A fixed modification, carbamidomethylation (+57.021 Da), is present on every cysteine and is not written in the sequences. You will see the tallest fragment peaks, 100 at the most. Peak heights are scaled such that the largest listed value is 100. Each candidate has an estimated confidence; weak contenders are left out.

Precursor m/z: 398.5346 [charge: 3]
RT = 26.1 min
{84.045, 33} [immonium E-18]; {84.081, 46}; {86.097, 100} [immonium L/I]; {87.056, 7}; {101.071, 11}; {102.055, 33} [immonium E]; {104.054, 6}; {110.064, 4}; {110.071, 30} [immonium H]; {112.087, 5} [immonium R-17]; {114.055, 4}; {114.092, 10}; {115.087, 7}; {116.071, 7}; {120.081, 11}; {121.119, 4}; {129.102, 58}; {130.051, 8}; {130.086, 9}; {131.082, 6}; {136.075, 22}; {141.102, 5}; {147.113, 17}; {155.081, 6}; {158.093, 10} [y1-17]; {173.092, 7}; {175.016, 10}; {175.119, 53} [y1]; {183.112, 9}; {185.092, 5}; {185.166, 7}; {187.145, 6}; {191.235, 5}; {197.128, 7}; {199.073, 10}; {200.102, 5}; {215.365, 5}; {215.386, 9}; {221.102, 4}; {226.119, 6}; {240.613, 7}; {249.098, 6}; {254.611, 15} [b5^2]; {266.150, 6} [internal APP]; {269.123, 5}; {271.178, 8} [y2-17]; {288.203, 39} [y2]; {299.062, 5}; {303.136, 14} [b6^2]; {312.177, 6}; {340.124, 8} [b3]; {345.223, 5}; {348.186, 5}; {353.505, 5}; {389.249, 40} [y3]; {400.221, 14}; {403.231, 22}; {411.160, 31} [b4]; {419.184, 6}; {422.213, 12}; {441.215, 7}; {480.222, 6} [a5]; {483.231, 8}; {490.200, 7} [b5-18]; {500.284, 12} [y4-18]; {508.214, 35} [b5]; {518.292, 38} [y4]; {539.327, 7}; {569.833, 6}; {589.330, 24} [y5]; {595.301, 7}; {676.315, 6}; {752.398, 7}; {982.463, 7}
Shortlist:
1. N(+0.98)SHAPPAETIR (prob. 95%)
Mods: deamidation on N1 | Formula: C50H80N16O18 | Precursor error: -1.4 ppm | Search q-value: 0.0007 | Organism: Homo sapiens | Residues whose order the peaks leave open: N1-H3

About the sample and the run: The sample originates from Homo sapiens. Sample conditions: strain: Saos-2; material: cells; extract: co-immunoprecipitate. Enzymatic digestion was performed using trypsin. The spectra come from Q Exactive HF, and fragmentation was by HCD.